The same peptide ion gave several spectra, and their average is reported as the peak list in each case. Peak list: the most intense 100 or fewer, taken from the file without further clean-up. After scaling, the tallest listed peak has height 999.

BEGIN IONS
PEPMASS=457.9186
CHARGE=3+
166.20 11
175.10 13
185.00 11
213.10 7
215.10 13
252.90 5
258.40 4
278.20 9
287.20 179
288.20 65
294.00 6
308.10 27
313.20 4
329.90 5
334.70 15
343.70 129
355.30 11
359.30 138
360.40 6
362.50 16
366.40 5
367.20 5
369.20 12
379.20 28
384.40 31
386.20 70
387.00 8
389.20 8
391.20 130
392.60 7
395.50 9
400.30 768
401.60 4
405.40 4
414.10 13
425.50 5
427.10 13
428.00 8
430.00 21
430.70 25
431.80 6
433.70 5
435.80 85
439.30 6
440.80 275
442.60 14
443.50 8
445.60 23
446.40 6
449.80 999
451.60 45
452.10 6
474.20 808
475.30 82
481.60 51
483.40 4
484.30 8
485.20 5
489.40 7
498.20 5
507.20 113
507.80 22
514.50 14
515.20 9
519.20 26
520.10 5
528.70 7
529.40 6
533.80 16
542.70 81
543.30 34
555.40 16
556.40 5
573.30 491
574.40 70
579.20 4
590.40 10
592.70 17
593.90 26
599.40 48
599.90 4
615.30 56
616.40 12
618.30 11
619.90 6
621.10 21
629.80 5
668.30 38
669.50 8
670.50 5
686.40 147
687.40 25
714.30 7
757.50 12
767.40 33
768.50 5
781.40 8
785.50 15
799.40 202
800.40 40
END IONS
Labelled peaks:
359.30 y3 +AIR
474.20 y4 +D
573.30 y5 +V
287.20 y5++
379.20 y7++ +AL
621.10 y11++
615.30 b5
308.10 b5++
799.40 b7 +AL
400.30 b7++
449.80 b8++ +V
507.20 b9++ +D
599.40 b11++ +AI
668.30 b6-H2O
391.20 b7-H2O++
440.80 b8-H2O++
343.70 b6++ or y6++
542.70 b10++ or y10++
686.40 y6 or b6
360.40 y3 isotope
475.30 y4 isotope
574.40 y5 isotope
616.40 b5 isotope
800.40 b7 isotope
Proposed peptide: MRTPEALVDAIR
Probability: 99%
Lower-ranked matches: -
Modified residues: none | Theoretical neutral mass: 1370.7340 Da | Matched intensity: 82% | Cleavages seen: 6 of 11

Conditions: Derived from Escherichia coli. Fragmentation = CID. Fragment tolerance: 0.5 m/z.